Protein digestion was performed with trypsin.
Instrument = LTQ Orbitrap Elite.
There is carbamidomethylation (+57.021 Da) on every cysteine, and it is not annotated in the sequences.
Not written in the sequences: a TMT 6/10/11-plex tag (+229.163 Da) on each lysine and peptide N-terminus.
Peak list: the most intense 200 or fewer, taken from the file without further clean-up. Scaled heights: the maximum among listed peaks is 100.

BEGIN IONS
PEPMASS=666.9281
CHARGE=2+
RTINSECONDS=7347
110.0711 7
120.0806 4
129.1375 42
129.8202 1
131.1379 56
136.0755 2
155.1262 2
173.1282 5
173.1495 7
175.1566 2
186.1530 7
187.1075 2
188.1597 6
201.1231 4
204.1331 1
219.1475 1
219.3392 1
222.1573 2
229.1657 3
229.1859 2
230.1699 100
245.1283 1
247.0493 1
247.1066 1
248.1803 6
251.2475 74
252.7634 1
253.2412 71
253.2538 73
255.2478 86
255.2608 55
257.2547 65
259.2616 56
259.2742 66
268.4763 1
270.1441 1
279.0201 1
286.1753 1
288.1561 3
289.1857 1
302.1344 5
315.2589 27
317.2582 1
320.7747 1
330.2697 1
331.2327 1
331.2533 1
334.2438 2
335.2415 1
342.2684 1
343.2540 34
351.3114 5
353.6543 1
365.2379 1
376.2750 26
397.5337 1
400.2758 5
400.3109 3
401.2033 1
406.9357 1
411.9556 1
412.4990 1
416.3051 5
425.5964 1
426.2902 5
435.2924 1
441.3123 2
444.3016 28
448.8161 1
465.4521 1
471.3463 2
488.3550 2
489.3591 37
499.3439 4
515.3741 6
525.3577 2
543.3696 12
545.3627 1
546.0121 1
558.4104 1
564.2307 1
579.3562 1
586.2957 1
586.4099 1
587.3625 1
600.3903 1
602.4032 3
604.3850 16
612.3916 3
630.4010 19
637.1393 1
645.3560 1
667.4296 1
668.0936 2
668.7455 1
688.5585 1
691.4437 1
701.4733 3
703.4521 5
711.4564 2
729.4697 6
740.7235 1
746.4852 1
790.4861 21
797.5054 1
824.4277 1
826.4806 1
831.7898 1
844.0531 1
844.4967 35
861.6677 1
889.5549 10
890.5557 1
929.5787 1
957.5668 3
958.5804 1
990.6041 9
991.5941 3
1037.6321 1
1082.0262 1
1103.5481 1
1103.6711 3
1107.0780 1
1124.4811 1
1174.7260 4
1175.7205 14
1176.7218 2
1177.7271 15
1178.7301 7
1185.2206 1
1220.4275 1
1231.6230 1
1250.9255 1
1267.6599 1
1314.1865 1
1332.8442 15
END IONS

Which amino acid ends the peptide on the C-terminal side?
Lysine, symbol K.

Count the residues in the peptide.
8 residues long.

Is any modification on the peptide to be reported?
Modifications to report: none.

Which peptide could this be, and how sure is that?
LTVSVDIK (0.99)

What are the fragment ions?
- intact tag, 230.1699
- tag reporter, 131.1379
- tag reporter, 129.1375
- y2, 489.3591
- b6, 844.4967
- b1, 343.2540
- b2, 444.3016
- a1, 315.2589
- y1, 376.2750
- y5, 790.4861
- b4, 630.4010
- y3, 604.3850
- prec, 1332.8442
- b3, 543.3696
- y6, 889.5549
- y7, 990.6041
- a3, 515.3741
- b5, 729.4697
- y4, 703.4521
- int(SVD), 302.1344
- a2, 416.3051
- b2-H2O, 426.2902
- int(TVS), 288.1561
- a5, 701.4733
- b4-H2O, 612.3916
- a4, 602.4032
- b5-H2O, 711.4564
- b3-H2O, 525.3577
- y2-H2O, 471.3463
- int(TVS-H2O), 270.1441
- int(VSV), 286.1753
- b6-H2O, 826.4806
- int(VSVD), 401.2033
- y3-NH3, 587.3625
- y6 iso1, 890.5557

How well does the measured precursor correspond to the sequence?
The error is -1.0 ppm relative to the theoretical m/z of 666.9288.

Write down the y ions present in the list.
y1, y2, y3, y4, y5, y6 and y7.

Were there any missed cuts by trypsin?
Count: 0.

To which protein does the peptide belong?
Vitellinogen open beta-sheet domain-containing protein (MGAL_10B011716, A0A8B6HL13), residues 1697 to 1704; the same sequence is also encoded elsewhere (other genes: 1).